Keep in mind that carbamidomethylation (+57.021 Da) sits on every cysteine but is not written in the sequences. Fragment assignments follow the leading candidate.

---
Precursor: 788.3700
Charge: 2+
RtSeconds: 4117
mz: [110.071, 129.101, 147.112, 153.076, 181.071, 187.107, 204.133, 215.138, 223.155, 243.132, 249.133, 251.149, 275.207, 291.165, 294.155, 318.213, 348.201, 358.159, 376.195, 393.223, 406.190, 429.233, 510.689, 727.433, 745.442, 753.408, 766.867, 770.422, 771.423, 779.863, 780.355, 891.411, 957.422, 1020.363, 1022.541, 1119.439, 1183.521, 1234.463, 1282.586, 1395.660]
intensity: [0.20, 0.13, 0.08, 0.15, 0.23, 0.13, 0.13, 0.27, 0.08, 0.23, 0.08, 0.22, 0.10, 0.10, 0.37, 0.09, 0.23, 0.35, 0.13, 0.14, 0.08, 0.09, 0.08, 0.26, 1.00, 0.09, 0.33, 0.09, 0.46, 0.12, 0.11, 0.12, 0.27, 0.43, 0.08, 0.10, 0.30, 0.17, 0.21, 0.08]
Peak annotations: 110.071 -> H immonium, 129.101 -> y1-H2O, 147.112 -> y1, 153.076 -> a1, 181.071 -> b1, 187.107 -> y2-NH3, 204.133 -> y2, 294.155 -> b2, 393.223 -> b3, 779.863 -> precursor-NH3++, 891.411 -> y8, 1183.521 -> y10, 1282.586 -> y11, 1395.660 -> y12
Proposed peptide: (carb)-HLVYESDQNKDGK
Confidence in the match: 99%
Modified residues: carbamylation on the N-terminus; Calculated mass: 1574.7325 Da; Precursor error: -4.5 ppm; Bond coverage: 6 of 12; Source protein: Calumenin (CALU, O43852); Species: Homo sapiens

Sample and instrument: Source organism: Homo sapiens. Conditions of this sample: material: glioblastoma cell line cells. Fragmentation type: HCD.